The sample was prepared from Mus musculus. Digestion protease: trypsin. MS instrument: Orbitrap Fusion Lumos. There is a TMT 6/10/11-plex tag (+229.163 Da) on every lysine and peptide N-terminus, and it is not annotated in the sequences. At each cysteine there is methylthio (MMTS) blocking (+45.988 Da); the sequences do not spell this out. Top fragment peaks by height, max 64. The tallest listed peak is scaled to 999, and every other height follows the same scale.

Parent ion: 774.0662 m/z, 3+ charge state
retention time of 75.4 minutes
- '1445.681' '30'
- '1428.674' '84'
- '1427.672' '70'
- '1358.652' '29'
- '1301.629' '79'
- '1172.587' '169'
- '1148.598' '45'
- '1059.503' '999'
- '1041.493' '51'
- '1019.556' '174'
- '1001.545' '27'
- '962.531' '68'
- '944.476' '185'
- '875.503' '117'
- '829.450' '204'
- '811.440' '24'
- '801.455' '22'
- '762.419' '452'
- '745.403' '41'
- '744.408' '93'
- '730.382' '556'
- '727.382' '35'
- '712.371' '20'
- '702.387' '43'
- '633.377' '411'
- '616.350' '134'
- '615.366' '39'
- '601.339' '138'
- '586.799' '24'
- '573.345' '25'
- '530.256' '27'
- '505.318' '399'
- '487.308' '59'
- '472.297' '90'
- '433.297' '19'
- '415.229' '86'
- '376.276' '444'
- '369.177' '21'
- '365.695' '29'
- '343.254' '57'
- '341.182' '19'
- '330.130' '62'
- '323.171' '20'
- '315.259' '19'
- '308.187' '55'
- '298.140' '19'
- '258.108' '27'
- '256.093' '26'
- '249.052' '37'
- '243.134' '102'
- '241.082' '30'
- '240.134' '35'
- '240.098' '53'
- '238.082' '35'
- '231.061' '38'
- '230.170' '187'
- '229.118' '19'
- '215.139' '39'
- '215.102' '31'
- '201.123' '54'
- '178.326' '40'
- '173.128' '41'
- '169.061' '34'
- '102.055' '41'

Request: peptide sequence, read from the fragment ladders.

The precursor m/z of 774.0662 at charge 3+ translates to a neutral mass of 2319.177 Da.

y series (read from the C-terminus; start 19.018, water plus a proton):
y1 376.276: +357.258 = K(+229.16)
y2 505.318: +129.042 = E
y3 633.377: +128.059 = Q
y4 762.419: +129.042 = E
y5 875.503: +113.084 = L/I
y6 962.531: +87.028 = S
y7 1019.556: +57.025 = G
y8 1148.598: +129.042 = E
Remaining mass between the last y ion and MH+: 1171.59 = a gap, not read here

b series, N-terminal end first, starting from the mass of a proton (1.007):
b1 343.254: +342.247 = L/I with the terminal +229.16
b2 472.297: +129.043 = E
b? 1172.587: +700.290 = a gap, not read here
b? 1301.629: +129.042 = E
b? 1358.652: +57.023 = G
b? 1445.681: +87.029 = S

So far the sequence reads LE(700.290 Da)EGSLEQEK, with masses in place of the unread parts. L is written for L/I.

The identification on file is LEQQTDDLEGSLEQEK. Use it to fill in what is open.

The gap of 700.290 is QQTDDL, calculated 700.303.
The whole peptide comes to 2319.185 Da, against 2319.177 measured.

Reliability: 99%
Matched peaks: 376.276 is y1, 505.318 is y2, 633.377 is y3, 762.419 is y4, 875.503 is y5, 962.531 is y6, 1019.556 is y7, 1148.598 is y8, 343.254 is b1, 472.297 is b2, 1172.587 is b8, 1301.629 is b9, 1358.652 is b10, 1445.681 is b11, 487.308 is y2-H2O, 615.366 is y3-H2O, 616.350 is y3-NH3, 308.187 is y3-H2O(2+), 744.408 is y4-H2O, 1001.545 is y7-H2O, 1427.672 is b11-H2O, 1428.674 is b11-NH3, 315.259 is a1, 173.128 is internal SL-CO, 201.123 is internal SL, 215.139 is internal LE-CO, 229.118 is internal DL, 231.061 is internal DD, 240.098 is internal EQ-H2O, 243.134 is internal LE, 258.108 is internal EQ, 102.055 is imm(E), 230.170 is intact tag